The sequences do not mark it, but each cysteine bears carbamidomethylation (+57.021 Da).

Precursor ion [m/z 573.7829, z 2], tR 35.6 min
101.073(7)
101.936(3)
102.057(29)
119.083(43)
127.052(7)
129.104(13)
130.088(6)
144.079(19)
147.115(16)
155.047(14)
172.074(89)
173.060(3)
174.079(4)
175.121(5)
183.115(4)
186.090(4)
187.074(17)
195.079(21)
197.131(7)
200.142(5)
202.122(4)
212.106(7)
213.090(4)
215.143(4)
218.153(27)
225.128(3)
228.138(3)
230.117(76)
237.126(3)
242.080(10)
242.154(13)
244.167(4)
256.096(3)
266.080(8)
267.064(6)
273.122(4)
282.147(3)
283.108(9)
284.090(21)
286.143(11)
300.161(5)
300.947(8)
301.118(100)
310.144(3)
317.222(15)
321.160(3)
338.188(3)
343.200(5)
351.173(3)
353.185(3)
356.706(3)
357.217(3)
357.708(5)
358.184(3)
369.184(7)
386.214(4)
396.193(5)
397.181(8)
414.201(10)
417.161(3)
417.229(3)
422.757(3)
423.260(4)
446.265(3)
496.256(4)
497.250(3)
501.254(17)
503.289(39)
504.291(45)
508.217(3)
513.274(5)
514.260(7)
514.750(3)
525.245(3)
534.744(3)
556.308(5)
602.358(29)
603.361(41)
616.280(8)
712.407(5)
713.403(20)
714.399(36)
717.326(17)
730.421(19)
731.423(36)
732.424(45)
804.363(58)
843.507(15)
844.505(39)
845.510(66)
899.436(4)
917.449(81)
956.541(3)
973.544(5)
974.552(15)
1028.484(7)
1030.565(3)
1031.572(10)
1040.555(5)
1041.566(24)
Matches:
1) TQLSTDYYR [99%]
Chemical formula: C50H75N13O18; Monoisotopic mass: 1145.5353 Da; Precursor mass error: +13.9 ppm; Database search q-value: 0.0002; Protein match: CamS family sex pheromone protein (RAK27_08380, A0AAW9K4Q2); Protein positions: 43-51
Peak annotations:
101.073  immonium Q
175.121  y1
202.122  a2
212.106  b2-H2O
213.090  b2-NH3
230.117  b2
321.160  y2-NH3
338.188  y2
343.200  b3
501.254  y3
513.274  b5-H2O
514.260  b5-NH3
514.750  y8-NH3++
616.280  y4
717.326  y5
804.363  y6
899.436  y7-H2O
917.449  y7
1028.484  y8-NH3
Likely also present: NGEIQVGEVAK [z=2] - y1 147.115, b2 172.074, y2 218.153, b3 301.118, y3 317.222, b4 414.201, y4 446.265, y5 503.289, y6 602.358, y7 730.421, y8 843.507

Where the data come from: The peptides come from proteins digested with trypsin. How were the spectra acquired? On Q Exactive HF-X, using HCD.